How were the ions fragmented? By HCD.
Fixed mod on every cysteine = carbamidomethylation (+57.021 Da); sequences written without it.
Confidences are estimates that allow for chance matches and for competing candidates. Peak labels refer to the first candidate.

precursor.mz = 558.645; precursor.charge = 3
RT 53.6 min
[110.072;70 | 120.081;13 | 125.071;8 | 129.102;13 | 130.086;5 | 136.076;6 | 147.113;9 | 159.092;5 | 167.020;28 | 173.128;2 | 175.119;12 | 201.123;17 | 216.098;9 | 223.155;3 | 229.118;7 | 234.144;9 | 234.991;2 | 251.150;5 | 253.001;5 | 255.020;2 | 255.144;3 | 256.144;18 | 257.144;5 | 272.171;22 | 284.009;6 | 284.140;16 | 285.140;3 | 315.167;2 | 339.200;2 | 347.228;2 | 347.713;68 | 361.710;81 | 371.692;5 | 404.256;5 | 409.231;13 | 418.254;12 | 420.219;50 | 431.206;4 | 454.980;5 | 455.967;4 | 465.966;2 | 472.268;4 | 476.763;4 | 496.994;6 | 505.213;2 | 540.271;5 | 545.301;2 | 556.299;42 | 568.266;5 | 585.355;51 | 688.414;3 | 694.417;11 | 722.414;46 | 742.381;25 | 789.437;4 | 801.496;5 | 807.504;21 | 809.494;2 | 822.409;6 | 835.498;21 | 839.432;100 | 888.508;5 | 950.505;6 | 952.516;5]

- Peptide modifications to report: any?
  Yes, it has acetylation on the N-terminus.

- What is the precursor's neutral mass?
  M = (m/z − 1.00728) × 3 = 1672.913 Da.

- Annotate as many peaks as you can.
  175.119 [y1+] | 272.171 [y2+] | 409.231 [y3+] | 556.299 [y4+] | 742.381 [y5+] | 371.692 [y5++] | 839.432 [y6+] | 420.219 [y6++] | 952.516 [y7+] | 476.763 [y7++] | 361.710 [b6++] | 835.498 [b7+] | 255.144 [y2-NH3+] | 822.409 [y6-NH3+] | 223.155 [int LH-CO] | 251.150 [int LH] | 256.144 [int PW-CO] | 284.140 [int PW] | 431.206 [int PWF] | 568.266 [int PWFH] | 110.072 [imm(H)] | 120.081 [imm(F)] | 159.092 [imm(W)]

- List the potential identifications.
  (+42.01)-VKMALHLPWFHPR [very likely, 90%]